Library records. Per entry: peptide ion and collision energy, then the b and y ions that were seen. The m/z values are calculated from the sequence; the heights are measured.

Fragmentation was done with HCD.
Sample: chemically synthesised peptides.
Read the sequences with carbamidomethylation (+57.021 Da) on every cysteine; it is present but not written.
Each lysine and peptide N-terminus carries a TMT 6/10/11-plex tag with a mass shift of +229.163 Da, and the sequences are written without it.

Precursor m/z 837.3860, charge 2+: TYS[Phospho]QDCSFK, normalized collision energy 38
331.218(74) "b1"
376.276(78) "y1"
494.281(43) "b2"
523.344(30) "y2"
610.376(28) "y3"
770.407(100) "y4"
885.434(25) "y5"
1013.492(13) "y6"

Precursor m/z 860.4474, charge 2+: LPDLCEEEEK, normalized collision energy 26
343.254(96) "b1"
376.276(17) "y1"
440.307(1) "b2"
505.318(12) "y2"
555.334(40) "b3"
634.361(10) "y3"
668.418(7) "b4"
689.324(28) "y9^2"
763.404(9) "y4"
828.449(3) "b5"
892.446(8) "y5"
957.491(5) "b6"
1052.477(11) "y6"
1086.534(5) "b7"
1165.561(34) "y7"
1215.576(7) "b8"
1280.588(3) "y8"
1344.619(8) "b9"
1377.641(100) "y9"

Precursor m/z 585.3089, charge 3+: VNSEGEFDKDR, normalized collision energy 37
175.119(100) "y1"
290.146(4) "y2"
324.206(78) "y3^2"
329.239(23) "b1"
381.719(4) "y4^2"
443.282(15) "b2"
455.253(34) "y5^2"
530.314(16) "b3"
548.285(41) "y7^2"
612.807(4) "y8^2"
647.404(7) "y3"
656.323(9) "y9^2"
659.356(29) "b4"
713.344(37) "y10^2"
716.378(19) "b5"
732.890(7) "b9^2"
762.431(3) "y4"
790.404(84) "b10^2"
845.420(31) "b6"
909.499(4) "y5"
992.489(5) "b7"
1038.542(2) "y6"
1095.563(7) "y7"
1107.516(26) "b8"
1311.638(3) "y9"
1425.681(11) "y10"

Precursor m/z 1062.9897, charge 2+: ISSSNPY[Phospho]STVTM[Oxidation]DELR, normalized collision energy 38
175.119(41) "y1"
288.203(48) "y2"
343.254(64) "b1"
417.246(67) "y3"
430.286(38) "b2"
517.318(25) "b3"
532.273(13) "y4"
604.350(33) "b4"
679.308(1) "y5"
704.297(3) "y11^2"
718.393(100) "b5"
780.356(5) "y6"
815.446(10) "b6"
980.472(2) "y8"
1058.476(7) "b7"
1067.504(2) "y9"
1145.508(2) "b8"
1246.555(5) "b9"
1345.624(3) "b10"
1407.586(5) "y11"
1446.672(2) "b11"
1521.629(1) "y12"

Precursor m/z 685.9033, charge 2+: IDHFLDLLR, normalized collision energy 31
175.119(47) "y1"
288.203(4) "y2"
343.254(23) "b1"
371.708(5) "b4^2"
401.287(100) "y3"
428.250(2) "b5^2"
457.266(4) "y7^2"
458.281(93) "b2"
485.763(48) "b6^2"
514.780(2) "y8^2"
516.314(6) "y4"
542.305(27) "b7^2"
595.340(12) "b3"
598.847(6) "b8^2"
629.398(4) "y5"
742.409(10) "b4"
776.466(9) "y6"
855.493(4) "b5"
913.525(53) "y7"
970.520(51) "b6"
1028.552(14) "y8"
1083.604(7) "b7"
1196.688(10) "b8"

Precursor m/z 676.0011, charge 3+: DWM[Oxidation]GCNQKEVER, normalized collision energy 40
175.119(92) "y1"
304.162(11) "y2"
345.197(100) "b1"
403.230(29) "y3"
445.269(4) "y5^2"
509.298(5) "y6^2"
531.276(30) "b2"
532.273(19) "y4"
566.320(13) "y7^2"
646.335(6) "y8^2"
674.846(21) "y9^2"
678.312(6) "b3"
735.333(6) "b4"
747.865(1) "b8^2"
748.363(2) "y10^2"
812.387(3) "b9^2"
841.403(2) "y11^2"
926.442(3) "b11^2"
1009.407(1) "b6"
1017.589(3) "y6"
1131.632(4) "y7"
1291.663(2) "y8"
1348.684(8) "y9"

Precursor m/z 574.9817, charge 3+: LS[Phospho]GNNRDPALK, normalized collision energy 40
329.228(8) "y4^2"
343.254(17) "b1"
376.276(66) "y1"
464.793(2) "y6^2"
489.360(36) "y2"
521.814(4) "y7^2"
533.748(3) "b7^2"
560.397(21) "y3"
578.835(3) "y8^2"
607.346(14) "y9^2"
657.450(100) "y4"
772.477(9) "y5"
795.360(3) "b5"

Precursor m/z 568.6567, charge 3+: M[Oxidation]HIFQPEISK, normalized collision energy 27
257.636(4) "b2^2"
314.178(21) "b3^2"
376.276(10) "y1"
377.206(2) "b1"
387.712(26) "b4^2"
401.747(77) "y5^2"
451.741(100) "b5^2"
463.308(50) "y2"
465.777(4) "y6^2"
500.268(3) "b6^2"
514.265(21) "b2"
564.789(25) "b7^2"
576.392(36) "y3"
621.331(4) "b8^2"
627.349(17) "b3"
705.434(10) "y4"
774.417(18) "b4"
802.487(71) "y5"
902.476(23) "b5"
930.546(2) "y6"
1077.614(1) "y7"

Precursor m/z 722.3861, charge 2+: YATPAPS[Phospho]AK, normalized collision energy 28
376.276(22) "y1"
393.234(32) "b1"
447.313(43) "y2"
464.271(39) "b2"
565.318(100) "b3"
711.364(8) "y4"
733.408(43) "b5"
830.461(2) "b6"
879.454(14) "y6"
1051.539(3) "y8"

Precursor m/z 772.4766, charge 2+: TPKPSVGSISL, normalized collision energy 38
132.102(3) "y1"
219.134(13) "y2"
331.218(52) "b1"
332.218(7) "y3"
485.310(19) "b5^2"
534.845(20) "b6^2"
563.355(29) "b7^2"
606.871(100) "b8^2"
607.371(61) "y10^2"
663.413(31) "b9^2"
706.929(21) "b10^2"
759.425(9) "y8"
785.529(9) "b3"
969.613(2) "b5"
1068.682(2) "b6"
1116.683(1) "y9"
1125.703(2) "b7"
1212.735(3) "b8"
1213.735(17) "y10"

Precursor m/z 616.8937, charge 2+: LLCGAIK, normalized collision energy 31
343.254(100) "b1"
376.276(86) "y1"
456.338(56) "b2"
489.360(20) "y2"
560.397(11) "y3"
673.390(12) "b4"
744.428(33) "b5"
777.449(68) "y5"
857.512(36) "b6"
890.533(91) "y6"

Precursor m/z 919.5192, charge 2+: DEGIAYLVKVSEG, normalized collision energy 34
292.114(1) "y3"
345.197(58) "b1"
474.240(38) "b2"
531.261(43) "b3"
644.345(44) "b4"
715.382(49) "b5"
724.432(100) "b9^2"
748.440(36) "y5"
773.966(48) "b10^2"
817.482(22) "b11^2"
847.509(20) "y6"
878.446(40) "b6"
882.003(27) "b12^2"
960.593(14) "y7"
991.530(33) "b7"
1090.598(22) "b8"
1123.656(12) "y8"
1194.693(17) "y9"
1307.777(2) "y10"
1364.799(9) "y11"
1493.841(4) "y12"

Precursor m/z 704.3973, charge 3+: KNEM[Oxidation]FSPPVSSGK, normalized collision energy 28
351.239(1) "b2^2"
376.276(2) "y1"
402.245(7) "y6^2"
415.760(9) "b3^2"
433.297(7) "y2"
450.771(100) "y7^2"
489.278(7) "b4^2"
494.287(2) "y8^2"
520.329(9) "y3"
562.812(11) "b5^2"
587.428(1) "b1"
606.328(42) "b6^2"
607.361(31) "y4"
654.855(4) "b7^2"
705.860(3) "y11^2"
706.430(5) "y5"
752.915(3) "b9^2"
796.431(1) "b10^2"
803.482(17) "y6"
900.535(19) "y7"
977.549(4) "b4"
987.567(3) "y8"
1124.617(1) "b5"
1211.649(5) "b6"

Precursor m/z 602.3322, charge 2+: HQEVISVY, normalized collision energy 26
182.081(17) "y1"
281.150(17) "y2"
362.203(100) "b4^2"
367.229(3) "b1"
368.182(7) "y3"
418.745(45) "b5^2"
462.261(76) "b6^2"
495.288(3) "b2"
511.795(7) "b7^2"
624.330(21) "b3"
723.399(48) "b4"
836.483(48) "b5"
923.515(28) "b6"
1022.583(7) "b7"